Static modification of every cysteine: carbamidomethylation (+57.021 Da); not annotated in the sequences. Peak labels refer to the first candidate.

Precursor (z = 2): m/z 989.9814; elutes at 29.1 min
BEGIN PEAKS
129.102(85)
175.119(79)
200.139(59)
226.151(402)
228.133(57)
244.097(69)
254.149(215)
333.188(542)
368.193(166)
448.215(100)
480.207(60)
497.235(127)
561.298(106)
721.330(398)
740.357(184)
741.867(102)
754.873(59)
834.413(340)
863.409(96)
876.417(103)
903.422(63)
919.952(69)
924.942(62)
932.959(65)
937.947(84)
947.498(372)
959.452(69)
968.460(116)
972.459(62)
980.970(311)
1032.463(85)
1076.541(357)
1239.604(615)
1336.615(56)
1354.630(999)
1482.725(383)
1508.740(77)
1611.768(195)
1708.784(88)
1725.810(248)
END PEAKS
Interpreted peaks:
y1 175.12
y3 333.19
y4 448.22
y5 561.30
y6 721.33
y7 834.41
y8 947.50
y9 1076.54
y10 1239.60
y11 1354.63
y12 1482.73
y12²⁺ 741.87
y13 1611.77
y14 1725.81
y14²⁺ 863.41
y15²⁺ 919.95
b2 254.15
b3 368.19
b4 497.24
b6 740.36
b7 903.42
b8 1032.46
y11-H2O 1336.62
y14-NH3 1708.78
b4-NH3 480.21
prec-H2O²⁺ 980.97
internal LN-CO 200.14
internal LN 228.13
Leading candidate: [Delta:H(2)C(2)]-NLNEKDYELLCLDGTR (good, 85%)
Modifications: an acetaldehyde adduct on the N-terminus | Cleavages seen: 14 of 15 | Species: Homo sapiens | Observed mass: 1977.948 Da | Stretches of unproven order: G14-T15

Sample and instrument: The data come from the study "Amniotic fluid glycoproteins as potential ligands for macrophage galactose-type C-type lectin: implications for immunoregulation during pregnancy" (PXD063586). Organism(s): Homo sapiens. Conditions of this sample: material: amniotic fluid. Protein cleavage by trypsin. Measured on Orbitrap Exploris 480.